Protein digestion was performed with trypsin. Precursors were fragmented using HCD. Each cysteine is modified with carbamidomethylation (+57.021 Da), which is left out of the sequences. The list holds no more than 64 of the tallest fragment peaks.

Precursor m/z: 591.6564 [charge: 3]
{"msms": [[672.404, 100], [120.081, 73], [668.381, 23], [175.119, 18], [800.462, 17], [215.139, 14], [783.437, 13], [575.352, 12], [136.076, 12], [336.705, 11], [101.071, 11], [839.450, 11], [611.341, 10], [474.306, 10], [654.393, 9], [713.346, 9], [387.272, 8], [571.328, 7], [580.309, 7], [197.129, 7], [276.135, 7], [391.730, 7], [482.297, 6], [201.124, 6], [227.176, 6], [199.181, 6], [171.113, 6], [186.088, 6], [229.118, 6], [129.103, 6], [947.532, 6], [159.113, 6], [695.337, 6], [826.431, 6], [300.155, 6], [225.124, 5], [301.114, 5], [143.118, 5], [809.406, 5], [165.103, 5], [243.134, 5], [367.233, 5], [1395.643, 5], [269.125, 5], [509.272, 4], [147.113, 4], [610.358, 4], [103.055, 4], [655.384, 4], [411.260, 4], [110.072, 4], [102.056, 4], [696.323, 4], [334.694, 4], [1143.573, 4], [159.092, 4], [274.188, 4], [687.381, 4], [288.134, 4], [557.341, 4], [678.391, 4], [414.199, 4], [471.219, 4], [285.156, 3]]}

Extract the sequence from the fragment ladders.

Since the precursor at m/z 591.6564 has charge 3+, its neutral mass is 1771.947 Da.

The y ladder begins at 19.018 (water plus a proton) and is read from the C-terminus:
y1 175.119: +156.101 = R
y2 274.188: +99.069 = V
y3 387.272: +113.084 = L/I
y4 474.306: +87.034 = S
y5 575.352: +101.046 = T
y6 672.404: +97.052 = P
y7 800.462: +128.058 = Q
y8 947.532: +147.070 = F
MH+ minus the last y ion: 825.42 = a stretch that the mass alone does not identify

The b-ion series, read from the N-terminus, with a start of 1.007 (one proton):
b2 243.134: +242.127 = a gap that fits E + L/I, or K + N (order open)
b3 300.155: +57.021 = G
b(n) 713.346: +413.191 = a stretch that the mass alone does not identify
b(n) 826.431: +113.085 = L/I

That gives <gap 242.127>G<gap 413.191>LFQPTSLVR; these steps do not settle the rest. I and L are not distinguished.

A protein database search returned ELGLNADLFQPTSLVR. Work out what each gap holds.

Gap 242.127 -> EL (242.127)
Gap 413.191 -> LNAD (413.191)
Its calculated mass is 1771.947 Da, and the precursor gives 1771.947.

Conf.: 0.99
What each peak is:
* 175.119 = y1
* 274.188 = y2
* 387.272 = y3
* 474.306 = y4
* 575.352 = y5
* 672.404 = y6
* 336.705 = y6 2+
* 800.462 = y7
* 947.532 = y8
* 243.134 = b2
* 300.155 = b3
* 713.346 = b7
* 826.431 = b8
* 557.341 = y5-H2O
* 654.393 = y6-H2O
* 655.384 = y6-NH3
* 783.437 = y7-NH3
* 391.730 = y7-H2O 2+
* 225.124 = b2-H2O
* 509.272 = b5-H2O
* 580.309 = b6-H2O
* 695.337 = b7-H2O
* 696.323 = b7-NH3
* 809.406 = b8-NH3
* 102.056 = a1
* 215.139 = a2
* 143.118 = internal LG-CO
* 171.113 = internal LG
* 186.088 = internal NA
* 201.124 = internal SL
* 229.118 = internal DL
* 276.135 = internal FQ
* 285.156 = internal GLN
* 301.114 = internal NAD
* 414.199 = internal LNAD
* 101.071 = Imm-Q
* 120.081 = Imm-F